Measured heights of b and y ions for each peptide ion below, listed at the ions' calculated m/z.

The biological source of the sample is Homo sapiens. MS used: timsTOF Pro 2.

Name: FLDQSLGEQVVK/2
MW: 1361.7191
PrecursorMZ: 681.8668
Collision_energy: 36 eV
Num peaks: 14
261.160 863 b2
345.250 775 y3
376.187 687 b3
591.277 496 b5
602.351 983 y5
659.372 559 y6
704.361 296 b6
761.383 400 b7
772.456 424 y7
859.488 703 y8
987.547 999 y9
1102.574 991 y10
1117.552 368 b10
1215.658 88 y11

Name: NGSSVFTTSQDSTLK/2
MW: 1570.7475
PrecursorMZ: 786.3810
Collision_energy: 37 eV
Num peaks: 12
259.104 963 b3
445.204 999 b5
448.277 324 y4
563.304 639 y5
592.273 423 b6
691.362 468 y6
778.394 369 y7
879.442 567 y8
980.490 504 y9
1127.558 936 y10
1226.626 603 y11
1313.658 522 y12

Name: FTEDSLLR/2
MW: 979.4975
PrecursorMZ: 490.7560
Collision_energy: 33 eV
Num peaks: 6
288.203 428 y2
401.287 404 y3
488.319 690 y4
603.346 999 y5
732.389 714 y6
833.436 666 y7

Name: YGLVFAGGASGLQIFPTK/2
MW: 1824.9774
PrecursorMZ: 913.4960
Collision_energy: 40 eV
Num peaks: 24
248.160 855 y2
334.176 999 b3
345.213 233 y3
433.245 678 b4
492.282 712 y4
580.313 637 b5
605.366 280 y5
651.350 595 b6
708.372 246 b7
733.424 424 y6
765.393 376 b8
836.430 212 b9
846.508 226 y7
903.530 335 y8
923.462 62 b10
980.484 308 b11
990.562 390 y9
1061.599 356 y10
1093.568 472 b12
1118.620 68 y11
1175.642 370 y12
1246.679 417 y13
1334.710 465 b14
1393.747 137 y14

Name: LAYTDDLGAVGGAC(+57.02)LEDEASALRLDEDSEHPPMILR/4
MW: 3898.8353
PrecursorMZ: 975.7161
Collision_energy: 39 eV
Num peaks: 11
348.192 104 b3
449.239 479 b4
564.266 364 b5
679.293 999 b6
792.377 520 b7
849.399 312 b8
1019.504 447 b10
1076.526 250 b11
1090.044 624 y19++
1147.558 802 y20++
1606.742 468 b16

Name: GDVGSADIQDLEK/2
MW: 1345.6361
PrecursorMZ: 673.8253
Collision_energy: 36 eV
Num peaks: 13
272.124 521 b3
329.146 391 b4
389.239 469 y3
487.215 808 b6
504.266 739 y4
602.242 573 b7
632.325 730 y5
745.409 695 y6
860.436 782 y7
931.473 539 y8
1018.505 348 y9
1075.527 999 y10
1174.595 426 y11